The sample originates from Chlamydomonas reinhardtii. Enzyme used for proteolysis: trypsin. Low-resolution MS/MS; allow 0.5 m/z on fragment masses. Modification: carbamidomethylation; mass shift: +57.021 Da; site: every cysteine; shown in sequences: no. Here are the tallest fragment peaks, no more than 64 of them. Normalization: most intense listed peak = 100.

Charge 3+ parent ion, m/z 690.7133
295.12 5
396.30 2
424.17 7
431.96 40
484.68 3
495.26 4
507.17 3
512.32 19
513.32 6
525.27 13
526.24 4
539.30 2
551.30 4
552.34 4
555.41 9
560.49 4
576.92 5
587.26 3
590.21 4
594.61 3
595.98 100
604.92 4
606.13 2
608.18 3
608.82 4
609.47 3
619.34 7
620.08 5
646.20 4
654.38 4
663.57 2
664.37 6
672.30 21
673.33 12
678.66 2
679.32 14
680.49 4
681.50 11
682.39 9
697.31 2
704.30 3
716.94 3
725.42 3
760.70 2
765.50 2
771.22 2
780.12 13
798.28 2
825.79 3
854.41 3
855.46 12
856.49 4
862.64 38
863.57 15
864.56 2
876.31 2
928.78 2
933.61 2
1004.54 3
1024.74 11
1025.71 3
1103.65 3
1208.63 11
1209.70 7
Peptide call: QAAAAVPPGAESSAPPLPPLTK - 0.90
Modifications: none
Formula: C93H152N24O29
Precursor mass error: +1.1 ppm
Bond coverage: 8 of 21
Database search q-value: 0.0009
Protein match: Uncharacterized protein (CHLRE_07g313450v5, A0A2K3DII2)
Organism: Chlamydomonas reinhardtii
Neutral mass: 2069.118 Da
Order not shown by the fragments: Q1-V6, P8-G9, A10-S13, P16-L17, L20-K22
Interpreted peaks: 431.96 = y8^2, 495.26 = b6-NH3, 512.32 = b6, 513.32 = b6 iso1, 555.41 = y5, 595.98 = b14-H2O^2, 604.92 = b14^2, 609.47 = b7, 654.38 = y13^2, 765.50 = y7, 780.12 = y16^2, 855.46 = b19^2, 862.64 = y8, 863.57 = y8 iso1, 933.61 = y9, 1208.63 = b14, 1209.70 = b14 iso1